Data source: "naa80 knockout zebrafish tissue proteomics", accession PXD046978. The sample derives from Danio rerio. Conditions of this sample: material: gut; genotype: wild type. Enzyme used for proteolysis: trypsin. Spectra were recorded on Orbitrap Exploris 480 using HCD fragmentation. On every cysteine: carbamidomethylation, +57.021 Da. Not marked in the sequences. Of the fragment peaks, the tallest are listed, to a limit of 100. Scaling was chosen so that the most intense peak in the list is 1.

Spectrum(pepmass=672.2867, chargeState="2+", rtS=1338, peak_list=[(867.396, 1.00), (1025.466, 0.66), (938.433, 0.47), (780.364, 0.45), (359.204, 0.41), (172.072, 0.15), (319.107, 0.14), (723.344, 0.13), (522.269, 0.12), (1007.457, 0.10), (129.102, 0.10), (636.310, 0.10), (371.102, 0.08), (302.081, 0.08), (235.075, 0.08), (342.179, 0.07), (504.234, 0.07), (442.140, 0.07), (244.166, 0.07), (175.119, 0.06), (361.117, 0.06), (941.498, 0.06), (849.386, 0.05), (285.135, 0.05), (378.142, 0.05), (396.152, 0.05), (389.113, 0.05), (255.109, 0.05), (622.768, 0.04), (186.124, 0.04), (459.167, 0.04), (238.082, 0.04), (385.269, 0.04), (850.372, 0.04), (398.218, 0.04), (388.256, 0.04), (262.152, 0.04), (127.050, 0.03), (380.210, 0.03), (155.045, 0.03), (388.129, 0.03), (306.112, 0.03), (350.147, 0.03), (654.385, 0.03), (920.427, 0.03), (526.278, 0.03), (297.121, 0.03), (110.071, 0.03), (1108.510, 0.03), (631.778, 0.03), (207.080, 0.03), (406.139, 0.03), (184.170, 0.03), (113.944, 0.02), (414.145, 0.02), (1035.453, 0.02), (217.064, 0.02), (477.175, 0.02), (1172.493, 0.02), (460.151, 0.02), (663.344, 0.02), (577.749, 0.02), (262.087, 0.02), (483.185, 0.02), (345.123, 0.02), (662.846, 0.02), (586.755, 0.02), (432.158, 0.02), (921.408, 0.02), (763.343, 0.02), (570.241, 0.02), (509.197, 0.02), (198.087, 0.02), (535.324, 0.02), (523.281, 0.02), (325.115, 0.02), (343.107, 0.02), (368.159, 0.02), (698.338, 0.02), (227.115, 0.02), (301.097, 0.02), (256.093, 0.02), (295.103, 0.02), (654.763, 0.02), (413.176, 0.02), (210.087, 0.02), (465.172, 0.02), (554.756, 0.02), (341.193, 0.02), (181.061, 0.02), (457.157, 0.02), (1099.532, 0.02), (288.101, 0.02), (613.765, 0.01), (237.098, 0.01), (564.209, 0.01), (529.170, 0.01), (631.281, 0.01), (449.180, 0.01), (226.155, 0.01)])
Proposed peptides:
  GNM[Oxidation]SASGSNYPSR (99%)
PTMs: oxidation on M3 | Formula: C52H82N18O22S | Cleavages seen: 11 of 12 | Source protein: trypsin (prss1, Q561Z7) | Protein positions: 146-158 | Species: Danio rerio | Precursor neutral mass: 1342.559 Da | Order not fixed by the main ion series: G1-N2
Peaks accounted for: 155.045: b2-NH3; 172.072: b2; 175.119: y1; 207.080: int(M[Oxidation]S-CO); 217.064: int(M[Oxidation]S-H2O); 235.075: int(M[Oxidation]S); 255.109: b3-CH4SO; 262.087: int(NM[Oxidation]); 262.152: y2; 288.101: int(M[Oxidation]SA-H2O); 301.097: b3-H2O; 302.081: b3-NH3; 306.112: int(M[Oxidation]SA); 319.107: b3; 341.193: y3-H2O; 342.179: y3-NH3; 359.204: y3; 378.142: a4; 388.129: b4-H2O; 389.113: b4-NH3; 406.139: b4; 413.176: b5-CH4SO; 449.180: a5; 459.167: b5-H2O; 460.151: b5-NH3; 477.175: b5; 504.234: y10-H2O(2+); 522.269: y4; 554.756: y11-CH4SO(2+); 564.209: b6; 577.749: y11-H2O(2+); 586.755: y11(2+); 636.310: y5; 723.344: y6; 763.343: y7-NH3; 780.364: y7; 849.386: y8-H2O; 850.372: y8-NH3; 867.396: y8; 920.427: y9-H2O; 921.408: y9-NH3; 938.433: y9; 1007.457: y10-H2O; 1025.466: y10; 1108.510: y11-CH4SO; 1172.493: y11